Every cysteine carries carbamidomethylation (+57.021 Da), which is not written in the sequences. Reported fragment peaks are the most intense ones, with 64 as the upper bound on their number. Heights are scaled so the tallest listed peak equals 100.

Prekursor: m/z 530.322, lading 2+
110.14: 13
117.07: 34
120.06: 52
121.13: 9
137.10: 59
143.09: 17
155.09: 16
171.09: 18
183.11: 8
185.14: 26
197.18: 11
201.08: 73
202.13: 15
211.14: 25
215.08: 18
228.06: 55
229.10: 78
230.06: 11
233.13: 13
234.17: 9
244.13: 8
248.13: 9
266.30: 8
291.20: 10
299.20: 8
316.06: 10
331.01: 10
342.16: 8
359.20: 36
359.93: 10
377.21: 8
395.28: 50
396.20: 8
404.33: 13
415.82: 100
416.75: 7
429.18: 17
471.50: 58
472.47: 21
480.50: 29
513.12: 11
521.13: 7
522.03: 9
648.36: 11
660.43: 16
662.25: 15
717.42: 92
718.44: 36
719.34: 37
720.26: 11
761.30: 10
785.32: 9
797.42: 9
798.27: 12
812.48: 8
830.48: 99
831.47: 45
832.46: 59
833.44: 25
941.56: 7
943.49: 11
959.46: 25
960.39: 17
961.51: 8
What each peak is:
- y1, 155.09
- y2, 291.20
- y3, 404.33
- y5, 648.36
- y6, 719.34
- y7, 832.46
- b2, 228.06
- y1-H2O, 137.10
- y8-NH3, 943.49
- b2-NH3, 211.14
- precursor-H2O^2, 521.13
- y6+i, 720.26
- y7+i, 833.44
Assignment: VQLAEDLK[Label:13C(6)15N(2)]K[Label:13C(6)15N(2)] - 99%
PTMs: a heavy SILAC label on K8 and a heavy SILAC label on K9 | Formula: C34[13C]12H82N8[15N]4O15 | Calculated mass: 1058.6307 Da | Neutral mass: 1058.629 Da

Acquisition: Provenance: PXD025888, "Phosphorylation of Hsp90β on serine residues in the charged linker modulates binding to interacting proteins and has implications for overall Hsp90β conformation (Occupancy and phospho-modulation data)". Taxon: Homo sapiens. Spectra from Orbitrap Fusion. Expect fragment mass errors of up to 0.5 m/z.